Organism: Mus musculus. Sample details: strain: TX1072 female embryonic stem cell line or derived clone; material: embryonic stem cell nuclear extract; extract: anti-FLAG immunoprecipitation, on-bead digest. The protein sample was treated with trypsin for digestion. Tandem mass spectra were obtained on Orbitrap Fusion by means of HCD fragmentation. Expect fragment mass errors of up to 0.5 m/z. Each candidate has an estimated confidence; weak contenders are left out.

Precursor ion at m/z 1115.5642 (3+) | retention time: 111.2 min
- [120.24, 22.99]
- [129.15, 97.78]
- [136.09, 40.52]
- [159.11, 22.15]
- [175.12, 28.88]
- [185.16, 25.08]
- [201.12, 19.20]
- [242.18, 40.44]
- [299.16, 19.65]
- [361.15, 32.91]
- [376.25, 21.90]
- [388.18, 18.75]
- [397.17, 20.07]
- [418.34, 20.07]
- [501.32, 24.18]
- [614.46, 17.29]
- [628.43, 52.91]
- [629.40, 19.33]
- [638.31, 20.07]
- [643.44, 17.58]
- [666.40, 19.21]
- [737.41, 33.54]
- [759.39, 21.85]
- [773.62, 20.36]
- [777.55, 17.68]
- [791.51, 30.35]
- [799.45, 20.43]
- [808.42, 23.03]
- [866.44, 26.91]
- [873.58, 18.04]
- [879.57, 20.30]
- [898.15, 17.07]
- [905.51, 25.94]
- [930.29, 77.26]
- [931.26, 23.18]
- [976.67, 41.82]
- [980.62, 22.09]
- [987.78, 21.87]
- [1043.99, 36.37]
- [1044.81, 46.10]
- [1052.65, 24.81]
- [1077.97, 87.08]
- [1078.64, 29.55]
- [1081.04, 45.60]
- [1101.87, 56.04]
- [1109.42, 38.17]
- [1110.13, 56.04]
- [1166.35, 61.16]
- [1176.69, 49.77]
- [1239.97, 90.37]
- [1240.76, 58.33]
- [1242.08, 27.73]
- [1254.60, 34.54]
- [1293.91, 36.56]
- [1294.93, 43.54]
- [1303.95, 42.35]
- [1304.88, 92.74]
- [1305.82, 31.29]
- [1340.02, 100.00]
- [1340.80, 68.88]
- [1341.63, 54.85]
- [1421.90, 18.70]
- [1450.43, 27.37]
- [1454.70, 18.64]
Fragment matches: 175.12 -> y1 +R, 930.29 -> y17 2+, 987.78 -> y18 2+ +D, 1044.81 -> y19 2+ +L, 1101.87 -> y20 2+ +D, 1166.35 -> y21 2+ +E, 1239.97 -> y22 2+ +F, 1304.88 -> y23 2+ +E, 1340.02 -> y24 2+ +A, 1421.90 -> y25 2+ +Y, 1450.43 -> y26 2+ +G, 1077.97 -> y29 3+ +KGF, 242.18 -> b2 +LK, 299.16 -> b3 +G, 666.40 -> b6 +FGY, 737.41 -> b7 +A, 866.44 -> b8 +E, 418.34 -> a4, 638.31 -> y11 2+ or a6, 120.24 -> imm F, 136.09 -> imm Y
First choice: LKGFGYAEFEDLDSLLSALSLN(+0.98)EESLGNRR (prob. 50%); alternatively LKGFGYAEFEDLDSLLSALSLNEESLGNRR with an M+1 precursor (prob. 25%); alternatively LKGFGYAEFEDLDSLLSALSLNEESLGN(+0.98)RR (prob. 5%)
Source protein: Eukaryotic translation initiation factor 4B (Eif4b, Q8BGD9) | Protein's organism: Mus musculus